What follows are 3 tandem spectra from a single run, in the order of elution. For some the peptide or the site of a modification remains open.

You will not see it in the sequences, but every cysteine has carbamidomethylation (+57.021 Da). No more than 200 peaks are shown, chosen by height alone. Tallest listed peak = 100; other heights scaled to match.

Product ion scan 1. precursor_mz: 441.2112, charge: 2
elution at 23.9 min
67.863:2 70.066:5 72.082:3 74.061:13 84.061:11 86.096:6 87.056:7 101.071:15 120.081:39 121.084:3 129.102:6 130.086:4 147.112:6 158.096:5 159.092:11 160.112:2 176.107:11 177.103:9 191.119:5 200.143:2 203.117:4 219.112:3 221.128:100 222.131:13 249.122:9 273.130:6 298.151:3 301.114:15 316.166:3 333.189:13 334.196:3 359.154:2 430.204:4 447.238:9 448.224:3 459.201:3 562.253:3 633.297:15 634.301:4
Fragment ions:
74.06  a1
87.06  Imm-N
120.08  Imm-F
121.08  Imm-F+i
129.10  y1-H2O
130.09  y1-NH3
147.11  y1
159.09  Imm-W
191.12  internal FA-CO
219.11  internal FA
221.13  a2
222.13  a2+i
249.12  b2
301.11  internal ADN
316.17  y2-NH3
333.19  y2
334.20  y2+i
430.20  y3-NH3
447.24  y3
562.25  y4
633.30  y5
634.30  y5+i
Putative IDs:
1. TFADNWK	almost certain, 99%
From protein: Alanine--tRNA ligase (alaS, Q04JW5)
Position in protein: 792-798

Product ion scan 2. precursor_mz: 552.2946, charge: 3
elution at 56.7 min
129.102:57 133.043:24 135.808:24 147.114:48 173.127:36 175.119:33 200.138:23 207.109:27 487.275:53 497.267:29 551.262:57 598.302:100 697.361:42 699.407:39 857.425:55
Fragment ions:
133.04  Imm-C(cam)
175.12  y1
497.27  y4
598.30  y5
697.36  y6
699.41  b6
Putative IDs:
1. KNIETLVCVTGQHR	highly likely, 90%
From protein: UDP-N-acetylglucosamine 2-epimerase (non-hydrolyzing) (cps4I, A0A0H2UNF3)
Position in protein: 28-41

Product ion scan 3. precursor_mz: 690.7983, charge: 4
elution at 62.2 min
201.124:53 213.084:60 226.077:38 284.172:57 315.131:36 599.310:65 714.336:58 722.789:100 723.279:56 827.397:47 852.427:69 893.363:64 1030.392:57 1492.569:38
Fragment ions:
213.08  internal PD
284.17  y2
599.31  y5
714.34  y6
1030.39  b8
Putative IDs:
1. DAEHNYYHWNNYNPDIDSEVHK	about even, 60%
2. something else	about even, 40%

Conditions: Species listed for the study: Streptococcus pneumoniae TIGR4 and Streptococcus pneumoniae D39. Cell lysates of Streptococcus pneumoniae strains TIGR4, a TIGR4 prp deletion mutant and D39 were fractionated by size-exclusion chromatography to identify an unknown protease. Protein bands from SDS-PAGE of the collected fractions were excised and identified by LC-MS/MS. The sample was digested using trypsin. Measurements were performed with Q Exactive HF as the instrument.